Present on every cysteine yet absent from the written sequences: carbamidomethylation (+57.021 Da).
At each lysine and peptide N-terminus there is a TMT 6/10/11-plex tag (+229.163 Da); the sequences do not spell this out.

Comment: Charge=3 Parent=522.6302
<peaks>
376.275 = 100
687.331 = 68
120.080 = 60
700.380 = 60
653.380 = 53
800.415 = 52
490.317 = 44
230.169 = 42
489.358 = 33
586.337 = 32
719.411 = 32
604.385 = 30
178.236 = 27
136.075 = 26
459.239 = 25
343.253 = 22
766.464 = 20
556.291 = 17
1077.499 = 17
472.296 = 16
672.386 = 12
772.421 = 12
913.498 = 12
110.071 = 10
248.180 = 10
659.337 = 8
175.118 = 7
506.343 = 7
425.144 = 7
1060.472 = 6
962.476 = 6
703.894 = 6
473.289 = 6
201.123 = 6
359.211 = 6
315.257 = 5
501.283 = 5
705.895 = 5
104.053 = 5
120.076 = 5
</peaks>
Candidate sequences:
- NDPMLLYNK: 0.99
Modified residues: only the fixed ones
Molecular formula: C65[13C]8H118N14[15N]2O19S
Mass error: -0.1 ppm
Matched intensity: 53%
Protein match: Neprilysin (MME, A0ABI7WS94)
Neutral mass: 1564.869 Da
Residues the ladder does not order: N1-D2
Marked peaks: 104.053 immonium M; 136.075 immonium Y; 230.169 intact tag; 376.275 y1; 459.239 b2; 473.289 y2-NH3; 490.317 y2; 556.291 b3; 653.380 y3; 659.337 a4; 687.331 b4; 766.464 y4; 772.421 a5; 800.415 b5; 913.498 b6

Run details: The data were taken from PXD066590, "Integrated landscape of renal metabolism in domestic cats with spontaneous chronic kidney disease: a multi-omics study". Organism: Felis catus. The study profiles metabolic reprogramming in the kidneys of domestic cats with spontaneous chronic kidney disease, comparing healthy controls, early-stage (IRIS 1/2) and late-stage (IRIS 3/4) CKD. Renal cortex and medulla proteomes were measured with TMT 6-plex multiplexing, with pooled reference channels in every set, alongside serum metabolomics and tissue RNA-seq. Sample conditions: material: kidney cortex. Proteolysis: trypsin. Tandem mass spectra were obtained on Orbitrap Fusion Lumos.